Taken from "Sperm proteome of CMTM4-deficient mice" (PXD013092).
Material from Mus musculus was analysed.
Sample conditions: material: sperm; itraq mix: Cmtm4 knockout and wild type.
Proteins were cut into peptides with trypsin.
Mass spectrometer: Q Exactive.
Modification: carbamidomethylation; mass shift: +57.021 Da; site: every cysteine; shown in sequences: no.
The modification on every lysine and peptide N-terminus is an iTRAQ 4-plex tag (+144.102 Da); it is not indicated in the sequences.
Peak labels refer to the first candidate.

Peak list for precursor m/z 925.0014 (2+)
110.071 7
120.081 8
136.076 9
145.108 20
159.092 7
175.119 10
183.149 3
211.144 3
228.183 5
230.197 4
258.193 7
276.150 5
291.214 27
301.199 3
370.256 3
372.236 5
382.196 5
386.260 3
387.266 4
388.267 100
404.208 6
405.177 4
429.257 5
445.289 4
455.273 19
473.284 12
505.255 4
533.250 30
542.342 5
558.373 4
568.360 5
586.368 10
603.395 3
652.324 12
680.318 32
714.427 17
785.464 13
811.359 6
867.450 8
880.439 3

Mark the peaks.
291.214 is y1; 388.267 is y2; 258.193 is b1; 372.236 is b2; 473.284 is b3; 586.368 is b4; 714.427 is b5; 785.464 is b6; 370.256 is y2-H2O; 455.273 is b3-H2O; 568.360 is b4-H2O; 230.197 is a1; 445.289 is a3; 558.373 is a4; 159.092 is immonium W; 145.108 is whole tag

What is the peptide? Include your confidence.
INTLQAIWMMDPK, secure

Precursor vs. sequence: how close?
+0.1 ppm, based on a calculated m/z of 925.0013.